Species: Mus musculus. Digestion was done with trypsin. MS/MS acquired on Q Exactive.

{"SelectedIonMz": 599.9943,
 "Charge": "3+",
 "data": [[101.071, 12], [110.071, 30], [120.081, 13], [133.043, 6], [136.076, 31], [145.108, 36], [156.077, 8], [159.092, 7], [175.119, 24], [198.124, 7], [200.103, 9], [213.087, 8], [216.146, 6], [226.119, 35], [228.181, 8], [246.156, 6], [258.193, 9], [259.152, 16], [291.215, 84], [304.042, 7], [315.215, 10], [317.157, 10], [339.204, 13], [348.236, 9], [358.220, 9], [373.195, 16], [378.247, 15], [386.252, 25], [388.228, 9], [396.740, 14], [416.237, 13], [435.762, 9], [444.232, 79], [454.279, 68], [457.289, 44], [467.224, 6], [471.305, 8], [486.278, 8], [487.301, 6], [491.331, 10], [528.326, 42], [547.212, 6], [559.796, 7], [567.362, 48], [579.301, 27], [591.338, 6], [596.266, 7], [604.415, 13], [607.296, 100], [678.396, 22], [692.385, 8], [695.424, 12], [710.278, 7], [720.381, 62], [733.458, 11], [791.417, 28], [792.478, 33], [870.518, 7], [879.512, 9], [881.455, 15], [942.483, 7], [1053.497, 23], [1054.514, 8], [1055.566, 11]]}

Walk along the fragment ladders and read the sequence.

The neutral mass of the precursor (m/z 599.9943, 3+) is 1796.961 Da.

y fragments, read from the C-terminus, starting with one water and one proton (19.018):
y1 291.215: +272.197 = K(+144.10)
y2 454.279: +163.064 = Y
y3 567.362: +113.083 = L/I
y4 695.424: +128.062 = Q
y5 792.478: +97.054 = P
y6 879.512: +87.034 = S
Intact peptide (MH+) less the final y ion: 918.46 = a gap that this step does not resolve

b-ion ladder, read starting at the N-terminus, from a single proton (1.007):
b1 259.152: +258.145 = N with the terminal +144.10
b2 373.195: +114.043 = N
b3 444.232: +71.037 = A
b4 607.296: +163.064 = Y
b5 720.381: +113.085 = L/I
b6 791.417: +71.036 = A

Across the two ladders, b 791.417 to the complement of y 879.512: 128.05 = Q

The matched sequence, (itraq4)-NNAYLAQSPQLYK(itraq4), has a theoretical mass of 1796.966 Da. Telling L from I takes more than these masses.

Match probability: 0.99
Labelled peaks: immonium Q at 101.071, immonium Y at 136.076, whole tag at 145.108, internal PQ-CO at 198.124, internal AQ at 200.103, internal PQ at 226.119, b1 at 259.152, y1 at 291.215, internal PQL at 339.204, b2 at 373.195, y5-NH3++ at 388.228, y5++ at 396.740, a3 at 416.237, b3 at 444.232, y2 at 454.279, y3 at 567.362, a4 at 579.301, b4 at 607.296, y4-NH3 at 678.396, a5 at 692.385, y4 at 695.424, b5 at 720.381, b6 at 791.417, y5 at 792.478, y6 at 879.512